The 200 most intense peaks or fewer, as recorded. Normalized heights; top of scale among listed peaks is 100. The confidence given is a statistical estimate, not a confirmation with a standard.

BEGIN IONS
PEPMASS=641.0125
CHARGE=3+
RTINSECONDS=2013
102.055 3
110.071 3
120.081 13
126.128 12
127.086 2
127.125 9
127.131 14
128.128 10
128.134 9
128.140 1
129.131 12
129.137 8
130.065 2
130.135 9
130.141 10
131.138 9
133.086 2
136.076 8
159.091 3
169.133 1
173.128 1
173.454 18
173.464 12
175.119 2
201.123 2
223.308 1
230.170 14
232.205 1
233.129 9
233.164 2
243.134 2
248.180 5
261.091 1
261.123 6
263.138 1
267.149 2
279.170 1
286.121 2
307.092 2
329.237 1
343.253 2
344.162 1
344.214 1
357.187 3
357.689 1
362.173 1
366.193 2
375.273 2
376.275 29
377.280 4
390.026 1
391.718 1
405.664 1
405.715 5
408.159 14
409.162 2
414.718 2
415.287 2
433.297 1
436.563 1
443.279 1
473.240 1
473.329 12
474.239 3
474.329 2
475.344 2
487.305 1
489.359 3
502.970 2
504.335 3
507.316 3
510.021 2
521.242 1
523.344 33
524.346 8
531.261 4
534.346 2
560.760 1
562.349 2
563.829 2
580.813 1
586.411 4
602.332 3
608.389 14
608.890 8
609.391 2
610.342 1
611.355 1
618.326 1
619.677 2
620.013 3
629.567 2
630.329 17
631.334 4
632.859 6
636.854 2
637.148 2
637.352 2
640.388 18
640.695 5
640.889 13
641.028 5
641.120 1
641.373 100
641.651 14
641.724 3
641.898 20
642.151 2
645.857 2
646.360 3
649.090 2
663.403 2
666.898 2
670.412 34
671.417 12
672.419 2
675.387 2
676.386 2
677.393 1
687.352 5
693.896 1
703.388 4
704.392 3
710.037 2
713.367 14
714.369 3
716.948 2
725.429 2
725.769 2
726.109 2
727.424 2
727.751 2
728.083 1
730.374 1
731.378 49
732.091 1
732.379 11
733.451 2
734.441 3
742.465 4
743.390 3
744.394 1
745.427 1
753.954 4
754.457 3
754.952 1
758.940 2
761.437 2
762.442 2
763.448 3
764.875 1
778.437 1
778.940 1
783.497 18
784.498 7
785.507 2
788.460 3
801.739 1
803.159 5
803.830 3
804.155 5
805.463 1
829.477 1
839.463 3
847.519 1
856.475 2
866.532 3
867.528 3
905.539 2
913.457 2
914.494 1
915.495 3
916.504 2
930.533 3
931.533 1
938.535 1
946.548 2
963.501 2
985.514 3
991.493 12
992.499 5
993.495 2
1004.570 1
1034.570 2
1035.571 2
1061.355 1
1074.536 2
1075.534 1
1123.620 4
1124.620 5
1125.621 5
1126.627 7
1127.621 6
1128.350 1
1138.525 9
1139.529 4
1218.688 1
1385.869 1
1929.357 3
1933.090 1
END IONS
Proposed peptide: (+229.16)-EDGVTPYM(+15.99)IFFK(+229.16)
Certainty: high, 99%
Runners-up: nothing close
Theoretical neutral mass: 1920.0109 Da
Mass error: +2.5 ppm
Bond coverage: 9 of 11
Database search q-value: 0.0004
Precursor neutral mass: 1920.016 Da
Ions assigned: 102.055 -> imm(E), 120.081 -> imm(F), 126.128 -> reporter, 127.125 -> reporter, 127.131 -> reporter, 128.128 -> reporter, 128.134 -> reporter, 128.140 -> reporter, 129.131 -> reporter, 129.137 -> reporter, 130.135 -> reporter, 130.141 -> reporter, 131.138 -> reporter, 136.076 -> imm(Y), 173.128 -> internal VT-28, 201.123 -> internal VT, 230.170 -> tag ion, 233.129 -> internal PY-28, 261.123 -> internal PY, 344.162 -> internal TPY-18, 362.173 -> internal TPY, 376.275 -> y1, 377.280 -> y1 isotope, 408.159 -> internal PYM(+15.99), 409.162 -> internal PYM(+15.99) isotope, 474.239 -> b2, 521.242 -> internal PYM(+15.99)I, 523.344 -> y2, 524.346 -> y2 isotope, 531.261 -> b3, 602.332 -> a4, 619.677 -> precursor-64^3, 620.013 -> precursor-64^3 isotope, 630.329 -> b4, 631.334 -> b4 isotope, 637.352 -> y8-18^2, 670.412 -> y3, 671.417 -> y3 isotope, 672.419 -> y3 2nd isotope, 713.367 -> b5-18, 714.369 -> b5-18 isotope, 731.378 -> b5, 732.379 -> b5 isotope, 783.497 -> y4, 784.498 -> y4 isotope, 785.507 -> y4 2nd isotope, 866.532 -> y5-64, 867.528 -> y5-64 isotope, 930.533 -> y5, 931.533 -> y5 isotope, 963.501 -> a7, 991.493 -> b7, 992.499 -> b7 isotope, 993.495 -> b7 2nd isotope, 1074.536 -> b8-64, 1075.534 -> b8-64 isotope, 1138.525 -> b8, 1139.529 -> b8 isotope

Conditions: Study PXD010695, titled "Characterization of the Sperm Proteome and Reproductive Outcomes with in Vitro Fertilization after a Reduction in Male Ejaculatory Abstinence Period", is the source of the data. This sample is of Homo sapiens origin. Protease: trypsin. Spectra from Orbitrap Fusion, fragmentation method HCD.